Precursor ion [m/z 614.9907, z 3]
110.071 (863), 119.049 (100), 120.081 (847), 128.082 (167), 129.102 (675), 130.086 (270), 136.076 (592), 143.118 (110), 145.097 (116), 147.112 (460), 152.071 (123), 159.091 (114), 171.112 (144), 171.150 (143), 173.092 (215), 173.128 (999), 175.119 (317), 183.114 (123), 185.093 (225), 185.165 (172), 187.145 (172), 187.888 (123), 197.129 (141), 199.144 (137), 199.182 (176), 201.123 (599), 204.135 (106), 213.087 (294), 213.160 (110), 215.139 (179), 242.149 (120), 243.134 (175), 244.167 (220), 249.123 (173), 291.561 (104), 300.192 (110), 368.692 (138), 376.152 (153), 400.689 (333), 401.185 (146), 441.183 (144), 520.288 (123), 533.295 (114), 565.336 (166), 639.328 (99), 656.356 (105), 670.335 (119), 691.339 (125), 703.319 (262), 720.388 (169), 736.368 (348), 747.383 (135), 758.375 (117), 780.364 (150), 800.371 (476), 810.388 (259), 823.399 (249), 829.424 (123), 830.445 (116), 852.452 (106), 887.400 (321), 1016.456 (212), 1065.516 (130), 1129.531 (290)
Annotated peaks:
ion	m/z
a2	173.128
y1-H2O	129.102
b2	201.123
immonium Y	136.076
y6	800.371
y1	147.112
y6-CH4SO	736.368
y6++	400.689
y7	887.400
y9	1129.531
y1-NH3	130.086
y5	703.319
y7-CH4SO	823.399
y8	1016.456
y3	441.183
y6-CH4SO++	368.692
b2-H2O	183.114
b3	300.192
Peptide: TVVVTTILESPYVM[+15.9949]M[+15.9949]K 0.99
Mods: oxidation on M14 and oxidation on M15
Calculated monoisotopic mass: 1841.9519 Da
Error: -0.9 ppm
Intensity explained: 44%
Order not shown by the fragments: T1-V2, V4-I7, Y12-V13

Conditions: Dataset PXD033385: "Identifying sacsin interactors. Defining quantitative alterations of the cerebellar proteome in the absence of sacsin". Species listed for the study: Homo sapiens and Mus musculus. Sample conditions: strain: C57BL/6; material: cerebellum; genotype: Sacs knockout; extract: whole tissue lysate (8 M urea); method: Orbitrap Exploris 480. Digestion was done with trypsin. Fragmentation type: HCD.